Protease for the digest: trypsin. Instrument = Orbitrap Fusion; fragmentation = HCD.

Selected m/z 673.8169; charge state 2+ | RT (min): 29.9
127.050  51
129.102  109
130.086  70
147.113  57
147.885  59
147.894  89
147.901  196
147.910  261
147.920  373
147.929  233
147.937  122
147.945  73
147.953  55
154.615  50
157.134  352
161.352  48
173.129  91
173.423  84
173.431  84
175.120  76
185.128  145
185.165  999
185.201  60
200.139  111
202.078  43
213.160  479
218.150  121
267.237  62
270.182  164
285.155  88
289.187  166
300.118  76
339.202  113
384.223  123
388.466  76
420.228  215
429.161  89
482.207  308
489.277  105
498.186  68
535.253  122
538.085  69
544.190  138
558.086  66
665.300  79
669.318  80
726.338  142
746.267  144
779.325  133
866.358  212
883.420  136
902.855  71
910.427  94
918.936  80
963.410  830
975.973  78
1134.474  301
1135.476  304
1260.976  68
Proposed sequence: VLGNPSDEDMAAK
Probability: 99%
Elemental formula: C55H91N15O22S
Error: +0.6 ppm
Backbone bonds with an ion: 10 of 12
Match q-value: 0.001
Taxon: Salmo salar
Neutral mass: 1345.619 Da
Order taken from the database: V1-L2, D7-E8
Assignments:
127.050  51 = ?
129.102  109 = y1-H2O
130.086  70 = y1-NH3
147.113  57 = y1
147.885  59 = ?
147.894  89 = ?
147.901  196 = ?
147.910  261 = ?
147.920  373 = ?
147.929  233 = ?
147.937  122 = ?
147.945  73 = ?
147.953  55 = ?
154.615  50 = ?
157.134  352 = ?
161.352  48 = ?
173.129  91 = ?
173.423  84 = ?
173.431  84 = ?
175.120  76 = ?
185.128  145 = ?
185.165  999 = a2
185.201  60 = ?
200.139  111 = y2-H2O
202.078  43 = ?
213.160  479 = b2
218.150  121 = y2
267.237  62 = ?
270.182  164 = b3
285.155  88 = int LGN
289.187  166 = y3
300.118  76 = int PSD
339.202  113 = ?
384.223  123 = b4
388.466  76 = ?
420.228  215 = y4
429.161  89 = int PSDE
482.207  308 = y9++
489.277  105 = ?
498.186  68 = ?
535.253  122 = y5
538.085  69 = ?
544.190  138 = int PSDED
558.086  66 = ?
665.300  79 = p-NH3++
669.318  80 = ?
726.338  142 = ?
746.267  144 = ?
779.325  133 = y7
866.358  212 = y8
883.420  136 = ?
902.855  71 = ?
910.427  94 = ?
918.936  80 = ?
963.410  830 = y9
975.973  78 = ?
1134.474  301 = y11
1135.476  304 = y11 isotope
1260.976  68 = ?